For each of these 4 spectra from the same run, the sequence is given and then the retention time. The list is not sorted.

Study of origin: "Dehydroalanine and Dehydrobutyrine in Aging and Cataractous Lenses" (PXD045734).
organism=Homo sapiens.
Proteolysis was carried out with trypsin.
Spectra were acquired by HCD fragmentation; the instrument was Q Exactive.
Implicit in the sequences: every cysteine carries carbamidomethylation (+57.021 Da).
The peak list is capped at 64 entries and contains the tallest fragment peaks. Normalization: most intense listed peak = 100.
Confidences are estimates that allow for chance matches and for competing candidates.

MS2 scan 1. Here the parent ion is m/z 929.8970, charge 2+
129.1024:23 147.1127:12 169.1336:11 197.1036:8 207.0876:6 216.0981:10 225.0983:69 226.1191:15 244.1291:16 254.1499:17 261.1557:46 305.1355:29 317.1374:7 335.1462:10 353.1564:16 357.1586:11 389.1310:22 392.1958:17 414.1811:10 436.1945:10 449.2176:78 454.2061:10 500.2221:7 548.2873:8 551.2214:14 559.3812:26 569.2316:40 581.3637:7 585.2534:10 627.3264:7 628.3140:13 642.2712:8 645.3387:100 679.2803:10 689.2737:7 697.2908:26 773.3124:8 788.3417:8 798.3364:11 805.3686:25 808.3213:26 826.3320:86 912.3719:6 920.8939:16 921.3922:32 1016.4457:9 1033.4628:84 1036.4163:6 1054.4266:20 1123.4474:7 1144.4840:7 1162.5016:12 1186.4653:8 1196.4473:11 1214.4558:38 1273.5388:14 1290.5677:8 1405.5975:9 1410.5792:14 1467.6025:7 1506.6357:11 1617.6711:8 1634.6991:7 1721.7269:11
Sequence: HSQTDQEPMCPVGMNK (very high, 99%)
Peak assignments:
  147.1127 y1
  261.1557 y2
  392.1958 y3
  449.2176 y4
  548.2873 y5
  645.3387 y6
  805.3686 y7
  1033.4628 y9
  1162.5016 y10
  1290.5677 y11
  1405.5975 y12
  1506.6357 y13
  1634.6991 y14
  1721.7269 y15
  225.0983 b2
  353.1564 b3
  454.2061 b4
  569.2316 b5
  697.2908 b6
  826.3320 b7
  1054.4266 b9
  1214.4558 b10
  1410.5792 b12
  1467.6025 b13
  129.1024 y1-18
  244.1291 y2-17
  628.3140 y6-17
  788.3417 y7-17
  1016.4457 y9-17
  1273.5388 y11-17
  1617.6711 y14-17
  207.0876 b2-18
  335.1462 b3-18
  436.1945 b4-18
  551.2214 b5-18
  679.2803 b6-18
  808.3213 b7-18
  1036.4163 b9-18
  1196.4473 b10-18
  197.1036 a2
  798.3364 a7
  1186.4653 a10
  920.8939 p-18^2
  921.3922 p-17^2
  216.0981 SQ internal
  254.1499 PVG internal
  357.1586 CPV internal
  389.1310 PMC internal
  414.1811 CPVG internal
  585.2534 PMCPV internal
  642.2712 PMCPVG internal
Retention time: 25.5 min

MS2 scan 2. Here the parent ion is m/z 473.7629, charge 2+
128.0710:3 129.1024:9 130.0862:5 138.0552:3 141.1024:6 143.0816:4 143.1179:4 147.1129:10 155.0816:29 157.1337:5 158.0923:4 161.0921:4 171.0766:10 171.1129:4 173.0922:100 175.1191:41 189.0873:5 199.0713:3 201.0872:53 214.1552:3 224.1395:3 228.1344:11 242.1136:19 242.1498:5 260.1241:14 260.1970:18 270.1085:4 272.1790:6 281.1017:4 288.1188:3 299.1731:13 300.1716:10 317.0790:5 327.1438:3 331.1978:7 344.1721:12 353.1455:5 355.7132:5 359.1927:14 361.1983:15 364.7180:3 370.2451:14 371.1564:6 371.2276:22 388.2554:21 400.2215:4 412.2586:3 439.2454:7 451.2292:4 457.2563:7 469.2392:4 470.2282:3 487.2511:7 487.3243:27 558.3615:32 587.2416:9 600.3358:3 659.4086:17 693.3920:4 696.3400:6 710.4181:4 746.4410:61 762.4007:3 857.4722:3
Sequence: AESTAVQLK (very high, 99%)
Peak assignments:
  147.1129 y1
  260.1970 y2
  388.2554 y3
  487.3243 y4
  558.3615 y5
  659.4086 y6
  746.4410 y7
  201.0872 b2
  288.1188 b3
  129.1024 y1-18
  130.0862 y1-17
  370.2451 y3-18
  371.2276 y3-17
  364.7180 y7-18^2
  857.4722 y8-18
  270.1085 b3-18
  371.1564 b4-18
  173.0922 a2
  260.1241 a3
  143.1179 AV-28 internal
  161.0921 ST-28 internal
  171.0766 ST-18 internal
  171.1129 AV internal
  189.0873 ST internal
  214.1552 QL-28 internal
  228.1344 VQ internal
  242.1498 QL internal
  299.1731 AVQ internal
  359.1927 STAV internal
  400.2215 TAVQ internal
  412.2586 AVQL internal
Retention time: 22.7 min

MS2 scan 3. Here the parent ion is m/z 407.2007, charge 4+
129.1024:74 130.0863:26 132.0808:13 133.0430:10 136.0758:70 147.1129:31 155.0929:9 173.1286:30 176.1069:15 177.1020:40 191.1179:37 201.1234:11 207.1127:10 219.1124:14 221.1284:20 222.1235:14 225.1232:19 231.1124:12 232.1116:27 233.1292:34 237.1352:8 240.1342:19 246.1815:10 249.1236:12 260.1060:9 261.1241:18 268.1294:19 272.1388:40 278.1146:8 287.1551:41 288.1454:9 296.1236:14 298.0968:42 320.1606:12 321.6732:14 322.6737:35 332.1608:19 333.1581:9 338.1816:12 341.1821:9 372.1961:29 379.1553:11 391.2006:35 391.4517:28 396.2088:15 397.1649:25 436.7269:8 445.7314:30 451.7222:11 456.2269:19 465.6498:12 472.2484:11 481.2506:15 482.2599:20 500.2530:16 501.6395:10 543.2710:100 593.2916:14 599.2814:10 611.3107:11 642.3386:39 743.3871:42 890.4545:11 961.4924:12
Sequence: M[Oxidation]EKPYAFTVHCVK (very high, 99%)
Peak assignments:
  147.1129 y1
  246.1815 y2
  543.2710 y4
  272.1388 y4^2
  642.3386 y5
  321.6732 y5^2
  743.3871 y6
  372.1961 y6^2
  890.4545 y7
  445.7314 y7^2
  961.4924 y8
  481.2506 y8^2
  611.3107 y10^2
  338.1816 y11^4
  129.1024 y1-18
  130.0863 y1-17
  436.7269 y7-18^2
  472.2484 y8-18^2
  341.1821 b3-64
  391.2006 p-64^4
  320.1606 AFT internal
  332.1608 PYA internal
  397.1649 VHC internal
  133.0430 immonium C(cam)
  136.0758 immonium Y
  391.4517 p-64^4 isotope
Retention time: 28.1 min

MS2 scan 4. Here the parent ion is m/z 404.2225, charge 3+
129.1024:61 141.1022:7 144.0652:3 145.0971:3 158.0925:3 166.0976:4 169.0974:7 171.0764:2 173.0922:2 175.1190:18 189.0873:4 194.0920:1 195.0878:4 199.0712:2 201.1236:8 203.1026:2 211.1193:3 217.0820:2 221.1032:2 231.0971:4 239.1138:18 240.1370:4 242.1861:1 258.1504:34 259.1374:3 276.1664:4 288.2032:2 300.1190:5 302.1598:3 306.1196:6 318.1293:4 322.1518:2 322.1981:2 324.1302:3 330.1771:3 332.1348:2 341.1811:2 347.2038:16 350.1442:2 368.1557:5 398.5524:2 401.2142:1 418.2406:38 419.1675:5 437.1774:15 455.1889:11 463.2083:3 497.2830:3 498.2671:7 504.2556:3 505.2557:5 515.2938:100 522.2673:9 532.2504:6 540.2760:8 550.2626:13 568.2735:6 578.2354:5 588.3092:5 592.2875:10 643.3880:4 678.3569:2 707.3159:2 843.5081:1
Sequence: HTESLKPAATR (very high, 99%)
Peak assignments:
  175.1190 y1
  276.1664 y2
  347.2038 y3
  418.2406 y4
  515.2938 y5
  258.1504 y5^2
  643.3880 y6
  322.1981 y6^2
  843.5081 y8
  239.1138 b2
  368.1557 b3
  455.1889 b4
  568.2735 b5
  158.0925 y1-17
  259.1374 y2-17
  330.1771 y3-17
  401.2142 y4-17
  497.2830 y5-18
  498.2671 y5-17
  221.1032 b2-18
  350.1442 b3-18
  437.1774 b4-18
  550.2626 b5-18
  678.3569 b6-18
  211.1193 a2
  540.2760 a5
  141.1022 PA-28 internal
  145.0971 AT-28 internal
  169.0974 PA internal
  173.0922 AT internal
  189.0873 ES-28 internal
  199.0712 ES-18 internal
  201.1236 SL internal
  203.1026 TE-28 internal
  217.0820 ES internal
  231.0971 TE internal
  242.1861 LK internal
  300.1190 TES-18 internal
  318.1293 TES internal
  341.1811 PAAT internal
Retention time: 16.2 min